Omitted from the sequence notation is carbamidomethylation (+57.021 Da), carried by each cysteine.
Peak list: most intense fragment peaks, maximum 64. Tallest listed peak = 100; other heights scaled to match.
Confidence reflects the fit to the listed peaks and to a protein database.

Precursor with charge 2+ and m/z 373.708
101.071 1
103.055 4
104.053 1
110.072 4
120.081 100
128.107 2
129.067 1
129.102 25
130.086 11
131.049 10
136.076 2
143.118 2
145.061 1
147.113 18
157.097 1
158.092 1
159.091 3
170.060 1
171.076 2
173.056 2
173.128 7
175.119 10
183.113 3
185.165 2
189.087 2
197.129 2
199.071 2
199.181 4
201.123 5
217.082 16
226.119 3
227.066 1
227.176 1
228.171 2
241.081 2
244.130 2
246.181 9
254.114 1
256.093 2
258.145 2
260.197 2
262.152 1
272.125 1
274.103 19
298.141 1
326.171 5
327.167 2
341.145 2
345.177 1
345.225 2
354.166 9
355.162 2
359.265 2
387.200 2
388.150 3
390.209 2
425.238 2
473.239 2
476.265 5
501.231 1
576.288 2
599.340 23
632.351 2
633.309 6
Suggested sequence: SEIGNVK (confidence 0.40); or ESGGGLVK (confidence 0.20); or NGVTEVK (confidence 0.05)
Assigned peaks (best match):
101.071 1 ?
103.055 4 ?
104.053 1 ?
110.072 4 ?
120.081 100 ?
128.107 2 ?
129.067 1 ?
129.102 25 y1-H2O
130.086 11 y1-NH3
131.049 10 ?
136.076 2 ?
143.118 2 ?
145.061 1 ?
147.113 18 y1
157.097 1 ?
158.092 1 ?
159.091 3 ?
170.060 1 ?
171.076 2 ?
173.056 2 ?
173.128 7 ?
175.119 10 ?
183.113 3 ?
185.165 2 ?
189.087 2 a2
197.129 2 ?
199.071 2 b2-H2O
199.181 4 ?
201.123 5 ?
217.082 16 b2
226.119 3 ?
227.066 1 ?
227.176 1 ?
228.171 2 y2-H2O
241.081 2 ?
244.130 2 ?
246.181 9 y2
254.114 1 ?
256.093 2 ?
258.145 2 ?
260.197 2 ?
262.152 1 ?
272.125 1 ?
274.103 19 ?
298.141 1 ?
326.171 5 ?
327.167 2 ?
341.145 2 ?
345.177 1 ?
345.225 2 ?
354.166 9 ?
355.162 2 ?
359.265 2 ?
387.200 2 ?
388.150 3 ?
390.209 2 ?
425.238 2 ?
473.239 2 a5
476.265 5 ?
501.231 1 b5
576.288 2 ?
599.340 23 ?
632.351 2 ?
633.309 6 ?

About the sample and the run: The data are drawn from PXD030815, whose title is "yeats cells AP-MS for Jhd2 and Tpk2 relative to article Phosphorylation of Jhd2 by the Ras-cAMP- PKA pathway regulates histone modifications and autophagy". Taxon: Saccharomyces cerevisiae. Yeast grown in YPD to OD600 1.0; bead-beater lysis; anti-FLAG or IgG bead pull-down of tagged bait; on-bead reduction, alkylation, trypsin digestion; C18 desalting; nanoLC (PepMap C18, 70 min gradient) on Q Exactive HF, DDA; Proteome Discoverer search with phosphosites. Sample conditions: material: affinity-purified protein complexes from cell lysate; medium: YPD rich medium; time: grown to OD600 1.0; extract: anti-FLAG or IgG bead affinity purification, on-bead trypsin digest. For digestion, trypsin was used. Mass spectrometer: Q Exactive HF. Fragmentation method: HCD.